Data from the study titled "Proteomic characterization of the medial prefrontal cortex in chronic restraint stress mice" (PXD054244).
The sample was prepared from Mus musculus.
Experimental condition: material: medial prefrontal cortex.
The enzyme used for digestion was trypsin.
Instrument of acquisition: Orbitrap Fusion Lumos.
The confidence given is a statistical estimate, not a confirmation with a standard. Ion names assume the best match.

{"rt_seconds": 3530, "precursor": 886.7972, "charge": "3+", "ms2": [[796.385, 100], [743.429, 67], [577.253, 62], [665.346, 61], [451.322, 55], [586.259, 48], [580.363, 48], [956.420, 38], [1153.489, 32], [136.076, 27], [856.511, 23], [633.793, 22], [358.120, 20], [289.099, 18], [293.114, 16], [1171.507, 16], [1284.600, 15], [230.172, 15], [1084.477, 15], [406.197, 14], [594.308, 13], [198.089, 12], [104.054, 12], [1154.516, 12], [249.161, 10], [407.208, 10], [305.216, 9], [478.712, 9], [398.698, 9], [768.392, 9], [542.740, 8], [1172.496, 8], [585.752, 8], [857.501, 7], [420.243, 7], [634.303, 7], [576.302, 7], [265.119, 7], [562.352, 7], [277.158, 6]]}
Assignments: {"451.322": "y1", "580.363": "y2", "743.429": "y3", "856.511": "y4", "420.243": "b1", "594.308": "b3", "665.346": "b4", "796.385": "b5", "956.420": "b6", "1084.477": "b7", "1171.507": "b8", "1284.600": "b9", "562.352": "y2-H2O", "576.302": "b3-H2O", "1153.489": "b8-H2O", "768.392": "a5", "249.161": "internal-LY-CO", "265.119": "internal-YE-CO", "277.158": "internal-LY", "289.099": "internal-C[+57.0215]Q", "293.114": "internal-YE", "406.197": "internal-LYE", "104.054": "Imm-M", "136.076": "Imm-Y", "305.216": "cleaved tag"}
Putative peptide: [+304.2071]-DSSAMC[+57.0215]QSLLYELLYEK[+304.2071]
Posterior probability: 99%
Monoisotopic mass: 2657.3578 Da
Matched intensity: 71%
Backbone bonds with an ion: 12 of 16
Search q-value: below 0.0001
Protein match: OTU domain-containing protein 4 (Otud4, B2RRE7)
Location: 159-175
Order taken from the database: L10-L13